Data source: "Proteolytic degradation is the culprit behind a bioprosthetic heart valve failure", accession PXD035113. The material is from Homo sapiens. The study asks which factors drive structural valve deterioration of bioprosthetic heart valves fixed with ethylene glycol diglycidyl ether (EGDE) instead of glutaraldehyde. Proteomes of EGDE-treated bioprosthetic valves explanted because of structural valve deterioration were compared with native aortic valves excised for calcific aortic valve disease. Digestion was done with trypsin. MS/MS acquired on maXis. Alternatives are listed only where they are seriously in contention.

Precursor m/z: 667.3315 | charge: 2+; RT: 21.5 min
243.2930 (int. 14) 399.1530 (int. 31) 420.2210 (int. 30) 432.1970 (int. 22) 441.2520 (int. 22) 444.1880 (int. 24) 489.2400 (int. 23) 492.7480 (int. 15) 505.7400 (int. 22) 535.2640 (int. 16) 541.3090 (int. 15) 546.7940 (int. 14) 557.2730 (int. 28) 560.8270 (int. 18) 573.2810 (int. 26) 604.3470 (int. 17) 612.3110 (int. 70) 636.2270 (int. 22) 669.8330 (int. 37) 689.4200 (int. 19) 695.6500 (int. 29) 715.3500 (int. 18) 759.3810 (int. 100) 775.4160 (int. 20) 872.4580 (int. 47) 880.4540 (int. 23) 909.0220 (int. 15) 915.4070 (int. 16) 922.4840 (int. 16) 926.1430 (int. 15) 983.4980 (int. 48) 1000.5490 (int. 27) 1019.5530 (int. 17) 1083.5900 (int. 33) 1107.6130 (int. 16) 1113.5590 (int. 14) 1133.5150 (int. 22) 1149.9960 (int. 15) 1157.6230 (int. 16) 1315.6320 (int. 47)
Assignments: 612.3110 y6; 759.3810 y7; 872.4580 y8; 983.4980 y9-NH3; 444.1880 b3-H2O; 557.2730 b4-H2O
Call: E[Carbamidomethyl]FQLFSSPHGK (prob. 30%)
Precursor neutral mass: 1332.648 Da